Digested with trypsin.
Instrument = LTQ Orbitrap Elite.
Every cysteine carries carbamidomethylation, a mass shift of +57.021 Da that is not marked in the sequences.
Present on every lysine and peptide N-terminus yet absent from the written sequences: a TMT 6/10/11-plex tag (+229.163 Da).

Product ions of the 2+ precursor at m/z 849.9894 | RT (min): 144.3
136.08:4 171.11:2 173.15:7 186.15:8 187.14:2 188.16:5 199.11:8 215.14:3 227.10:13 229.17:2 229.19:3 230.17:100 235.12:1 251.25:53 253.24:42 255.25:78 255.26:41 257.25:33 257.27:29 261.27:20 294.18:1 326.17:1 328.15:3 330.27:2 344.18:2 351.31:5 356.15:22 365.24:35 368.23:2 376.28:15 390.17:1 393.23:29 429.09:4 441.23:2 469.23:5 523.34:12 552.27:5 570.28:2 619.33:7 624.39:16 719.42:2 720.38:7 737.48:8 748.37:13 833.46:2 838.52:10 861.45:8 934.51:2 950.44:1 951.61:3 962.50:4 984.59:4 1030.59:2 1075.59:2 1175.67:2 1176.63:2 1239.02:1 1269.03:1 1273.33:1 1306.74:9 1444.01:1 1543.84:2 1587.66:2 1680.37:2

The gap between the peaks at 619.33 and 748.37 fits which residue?
Between the peaks lies a gap of 129.04, matching glutamate (E), for which the residue mass is 129.04.

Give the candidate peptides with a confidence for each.
* YPEELTLTFK	99%

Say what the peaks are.
230.17: intact tag
365.24: a(1)
393.23: b(1)
356.15: int(PEE)
624.39: y(3)
376.28: y(1)
748.37: b(4)
523.34: y(2)
838.52: y(5)
1306.74: y(9)
737.48: y(4)
861.45: b(5)
619.33: b(3)
720.38: a(4)
469.23: int(PEEL)
136.08: Y immonium
962.50: b(6)
951.61: y(6)
570.28: int(PEELT)
1075.59: b(7)
934.51: a(6)
1176.63: b(8)
344.18: int(ELT)
833.46: a(5)
326.17: int(ELT-H2O)

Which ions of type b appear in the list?
b1, b3, b4, b5, b6, b7 and b8.

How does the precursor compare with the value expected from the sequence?
A theoretical m/z of 849.9896 puts the error at -0.2 ppm.

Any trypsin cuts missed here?
The peptide contains none.